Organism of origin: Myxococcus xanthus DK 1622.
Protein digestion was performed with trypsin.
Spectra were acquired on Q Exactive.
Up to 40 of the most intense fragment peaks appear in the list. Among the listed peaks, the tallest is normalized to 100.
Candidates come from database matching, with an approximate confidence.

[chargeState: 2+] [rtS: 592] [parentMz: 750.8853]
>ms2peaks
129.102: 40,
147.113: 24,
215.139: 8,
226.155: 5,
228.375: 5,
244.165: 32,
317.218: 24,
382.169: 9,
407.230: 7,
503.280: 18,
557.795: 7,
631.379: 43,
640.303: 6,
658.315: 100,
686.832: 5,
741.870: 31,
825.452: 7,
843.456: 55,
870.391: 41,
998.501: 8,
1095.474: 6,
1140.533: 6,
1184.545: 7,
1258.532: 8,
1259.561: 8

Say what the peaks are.
y1-H2O (129.102) | y1 (147.113) | b2 (215.139) | a3 (244.165) | y3 (317.218) | y5 (503.280) | y10(2+) (557.795) | y6 (631.379) | b6-H2O (640.303) | b6 (658.315) | y8-H2O (825.452) | y8 (843.456) | b8 (870.391) | b11 (1184.545)

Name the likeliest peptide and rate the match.
* LTGDRDPN[Deamidated]KGEGLK	very high

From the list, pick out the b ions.
b2, b6, b8 and b11.

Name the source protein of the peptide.
NAD dependent epimerase/dehydratase family (MXAN_0533, Q1DEX1), residues 95 to 108; it is shared, with other genes numbering 1.